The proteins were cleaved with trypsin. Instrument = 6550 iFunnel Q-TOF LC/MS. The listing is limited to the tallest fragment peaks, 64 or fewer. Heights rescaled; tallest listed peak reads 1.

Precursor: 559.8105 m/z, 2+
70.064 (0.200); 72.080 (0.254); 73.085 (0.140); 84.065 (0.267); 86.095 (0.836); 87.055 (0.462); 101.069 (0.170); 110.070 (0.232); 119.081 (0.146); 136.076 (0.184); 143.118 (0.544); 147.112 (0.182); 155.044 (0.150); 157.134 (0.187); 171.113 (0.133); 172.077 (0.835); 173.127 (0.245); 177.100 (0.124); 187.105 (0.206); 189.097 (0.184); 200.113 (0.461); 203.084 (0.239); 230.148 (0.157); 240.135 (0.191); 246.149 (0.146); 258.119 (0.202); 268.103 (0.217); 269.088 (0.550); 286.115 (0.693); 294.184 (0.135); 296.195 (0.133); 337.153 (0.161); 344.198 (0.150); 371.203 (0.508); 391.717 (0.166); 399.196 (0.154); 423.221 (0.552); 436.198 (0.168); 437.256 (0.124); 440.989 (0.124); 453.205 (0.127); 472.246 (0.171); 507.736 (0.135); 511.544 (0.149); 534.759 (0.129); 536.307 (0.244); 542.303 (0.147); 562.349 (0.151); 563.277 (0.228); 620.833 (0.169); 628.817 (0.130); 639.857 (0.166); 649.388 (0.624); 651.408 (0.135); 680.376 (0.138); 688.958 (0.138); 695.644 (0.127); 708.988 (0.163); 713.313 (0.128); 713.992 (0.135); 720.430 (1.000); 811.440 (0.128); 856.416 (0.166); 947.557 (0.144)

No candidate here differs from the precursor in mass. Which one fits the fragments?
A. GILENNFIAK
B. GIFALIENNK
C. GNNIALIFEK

Option: C; peptide: GNNIALIFEK. Matching the b and y ions to the spectrum gives 2 for A, 2 for B and 8 for C.

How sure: confident, 99%
Explained peaks:
147.112  y1
423.221  y3
536.307  y4
649.388  y5
720.430  y6
947.557  y8
286.115  b3
399.196  b4
155.044  b2-NH3
268.103  b3-H2O
269.088  b3-NH3
453.205  b5-NH3
258.119  a3
371.203  a4
86.095  imm(L/I)
87.055  imm(N)